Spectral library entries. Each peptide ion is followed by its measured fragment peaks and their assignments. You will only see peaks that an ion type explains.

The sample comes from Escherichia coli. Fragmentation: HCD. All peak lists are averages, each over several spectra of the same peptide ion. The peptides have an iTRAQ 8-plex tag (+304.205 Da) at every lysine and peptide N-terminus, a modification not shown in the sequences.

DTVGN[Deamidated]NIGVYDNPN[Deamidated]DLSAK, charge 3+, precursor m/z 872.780
136.077 999 Imm-Y
305.211 357 whole tag
328.116 382 internal PN[Deamidated]D
420.238 437 b1
451.318 684 y1
522.356 328 y2
525.294 788 y7++
609.387 383 y3
620.356 380 b3
722.469 255 y4
792.406 499 b5
837.505 247 y5
906.449 676 b6
952.521 295 y6
1019.537 218 b7
1049.582 386 y7
1076.554 555 b8
1175.628 298 b9
Conf.: 95%